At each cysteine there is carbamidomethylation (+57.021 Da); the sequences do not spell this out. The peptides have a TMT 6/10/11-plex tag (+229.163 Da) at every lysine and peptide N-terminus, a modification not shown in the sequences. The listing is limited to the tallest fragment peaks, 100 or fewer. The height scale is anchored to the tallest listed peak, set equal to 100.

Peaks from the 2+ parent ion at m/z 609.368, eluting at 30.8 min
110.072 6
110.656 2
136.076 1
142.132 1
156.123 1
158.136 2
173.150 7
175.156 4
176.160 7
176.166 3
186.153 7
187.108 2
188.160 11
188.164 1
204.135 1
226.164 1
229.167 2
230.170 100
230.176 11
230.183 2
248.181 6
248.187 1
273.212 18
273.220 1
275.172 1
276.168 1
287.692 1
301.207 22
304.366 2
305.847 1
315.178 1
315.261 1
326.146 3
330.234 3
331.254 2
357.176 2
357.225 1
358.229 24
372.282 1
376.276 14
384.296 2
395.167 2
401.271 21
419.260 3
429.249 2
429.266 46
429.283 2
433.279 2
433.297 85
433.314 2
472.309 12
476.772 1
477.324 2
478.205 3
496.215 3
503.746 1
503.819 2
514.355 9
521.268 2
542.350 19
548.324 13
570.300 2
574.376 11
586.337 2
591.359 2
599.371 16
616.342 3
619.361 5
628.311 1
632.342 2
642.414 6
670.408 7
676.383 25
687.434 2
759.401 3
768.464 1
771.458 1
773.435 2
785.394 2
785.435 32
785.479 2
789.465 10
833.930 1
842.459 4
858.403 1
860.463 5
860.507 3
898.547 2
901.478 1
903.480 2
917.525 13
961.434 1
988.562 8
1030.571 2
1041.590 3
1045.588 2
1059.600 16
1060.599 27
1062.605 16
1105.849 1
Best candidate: AGALGADGK
Certainty: 99%
PTMs: only the fixed ones | Calculated mass: 1216.7181 Da | Share of listed intensity explained: 66% | Cleavages seen: 8 of 8 | Protein match: Hephaestin (HEPH, Q9BQS7) | Position in protein: 562-570 | Species: Homo sapiens
Marked peaks:
* 230.17 = cleaved tag
* 273.21 = a1
* 301.21 = b1
* 330.23 = a2
* 357.18 = internal LGAD
* 358.23 = b2
* 376.28 = y1
* 401.27 = a3
* 429.27 = b3
* 433.30 = y2
* 514.36 = a4
* 542.35 = b4
* 548.32 = y3
* 599.37 = b5
* 619.36 = y4
* 642.41 = a6
* 670.41 = b6
* 676.38 = y5
* 771.46 = y6-H2O
* 785.44 = b7
* 789.47 = y6
* 842.46 = b8
* 860.51 = y7
* 917.53 = y8

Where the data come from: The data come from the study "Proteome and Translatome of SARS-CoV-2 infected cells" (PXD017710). Biological source: Homo sapiens. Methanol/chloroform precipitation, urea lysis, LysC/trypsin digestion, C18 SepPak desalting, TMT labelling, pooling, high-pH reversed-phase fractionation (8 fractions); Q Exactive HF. The digest was prepared with trypsin. Setup: Q Exactive HF, HCD.